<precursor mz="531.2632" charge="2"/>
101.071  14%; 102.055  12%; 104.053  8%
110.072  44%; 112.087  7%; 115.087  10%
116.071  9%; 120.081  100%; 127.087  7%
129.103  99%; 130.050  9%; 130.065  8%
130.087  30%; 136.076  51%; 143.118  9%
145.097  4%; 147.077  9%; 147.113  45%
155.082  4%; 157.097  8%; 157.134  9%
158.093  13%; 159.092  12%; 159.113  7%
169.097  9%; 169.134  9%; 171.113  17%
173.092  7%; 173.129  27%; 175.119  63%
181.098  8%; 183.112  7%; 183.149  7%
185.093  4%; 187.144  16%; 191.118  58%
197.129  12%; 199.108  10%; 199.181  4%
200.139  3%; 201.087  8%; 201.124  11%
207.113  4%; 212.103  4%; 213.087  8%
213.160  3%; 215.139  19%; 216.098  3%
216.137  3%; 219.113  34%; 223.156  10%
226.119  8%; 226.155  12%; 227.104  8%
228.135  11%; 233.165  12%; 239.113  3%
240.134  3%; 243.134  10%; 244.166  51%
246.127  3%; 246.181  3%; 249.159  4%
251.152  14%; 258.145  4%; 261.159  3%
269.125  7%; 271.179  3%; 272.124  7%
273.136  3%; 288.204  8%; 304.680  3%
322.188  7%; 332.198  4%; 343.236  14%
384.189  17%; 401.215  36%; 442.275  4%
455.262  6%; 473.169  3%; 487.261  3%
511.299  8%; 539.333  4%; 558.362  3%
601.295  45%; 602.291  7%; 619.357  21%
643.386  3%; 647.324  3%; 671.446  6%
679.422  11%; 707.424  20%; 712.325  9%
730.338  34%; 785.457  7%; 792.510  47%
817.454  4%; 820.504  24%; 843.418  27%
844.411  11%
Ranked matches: {"AFLEAEPER": 0.90}
Mods: none; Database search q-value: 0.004; Protein match: Small ribosomal subunit protein uS14m (mrp2, Q7SF85); Location: 28-36; Protein's organism: Neurospora crassa; Observed mass: 1060.512 Da
Peak labels: y1 = 175.119, y3 = 401.215, y5 = 601.295, y6 = 730.338, y7 = 843.418, b2 = 219.113, b3 = 332.198, y1-NH3 = 158.093, y3-NH3 = 384.189, y6-H2O = 712.325, a2 = 191.118, imm(E) = 102.055, imm(R-NH3) = 112.087, imm(F) = 120.081

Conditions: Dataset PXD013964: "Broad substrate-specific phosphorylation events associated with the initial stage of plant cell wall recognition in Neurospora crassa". The specimen is from Neurospora crassa. Conditions of this sample: strain: FGSC 2489; genotype: wild type; medium: Vogel's salts, pre-grown on 2% sucrose; treatment: D-galacturonic acid + L-rhamnose; dose: 1 mM each; time: 2 minute. Protein digestion was performed with trypsin. Spectrometer: Q Exactive.